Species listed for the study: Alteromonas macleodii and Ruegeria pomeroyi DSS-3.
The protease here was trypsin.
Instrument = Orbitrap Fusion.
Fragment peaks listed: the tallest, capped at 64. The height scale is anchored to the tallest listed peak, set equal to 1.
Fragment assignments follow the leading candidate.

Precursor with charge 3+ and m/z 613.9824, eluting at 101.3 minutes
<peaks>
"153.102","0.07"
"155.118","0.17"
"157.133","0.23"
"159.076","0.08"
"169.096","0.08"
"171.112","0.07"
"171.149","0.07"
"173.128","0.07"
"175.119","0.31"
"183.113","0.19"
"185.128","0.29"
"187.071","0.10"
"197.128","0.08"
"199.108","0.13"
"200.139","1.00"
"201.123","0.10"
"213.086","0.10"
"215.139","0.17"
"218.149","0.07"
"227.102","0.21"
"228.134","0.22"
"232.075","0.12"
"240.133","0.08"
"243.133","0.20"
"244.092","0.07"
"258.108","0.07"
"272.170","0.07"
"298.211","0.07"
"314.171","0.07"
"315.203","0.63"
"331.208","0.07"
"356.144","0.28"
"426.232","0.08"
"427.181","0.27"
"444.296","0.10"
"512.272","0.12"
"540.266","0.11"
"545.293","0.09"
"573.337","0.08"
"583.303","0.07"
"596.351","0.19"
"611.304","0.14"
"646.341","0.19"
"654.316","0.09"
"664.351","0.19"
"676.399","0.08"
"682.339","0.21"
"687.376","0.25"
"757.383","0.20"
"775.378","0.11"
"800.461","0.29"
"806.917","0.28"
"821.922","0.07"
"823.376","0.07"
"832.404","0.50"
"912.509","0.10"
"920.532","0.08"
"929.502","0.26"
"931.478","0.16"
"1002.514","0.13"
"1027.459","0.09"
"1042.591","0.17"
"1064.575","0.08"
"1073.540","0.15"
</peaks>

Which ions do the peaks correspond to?
- a2, 200.14
- y3, 315.20
- y8, 832.40
- y16++, 806.92
- internal PEE, 356.14
- internal PEEA, 427.18
- b2, 228.13
- y7-H2O, 757.38
- y6, 646.34
- y9, 931.48
- y11, 1073.54
- internal PEEALA, 611.30
- y10, 1002.51
- internal PEEAL, 540.27
- y7, 775.38
- y2-NH3, 201.12
- y5, 545.29
- b6, 654.32
- y4-H2O, 426.23
- internal EAL, 314.17
- y2, 218.15

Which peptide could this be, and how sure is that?
NIPEEALAAVGETTEPAK (0.99)
Further peaks fit a co-eluting peptide: LALELNEIGVR/2 at m/z 613.86, with y1 175.12, b2 185.13, b3 298.21, y3 331.21, y4 444.30, y5 573.34, y6 687.38, y7 800.46, y8 929.50, y9 1042.59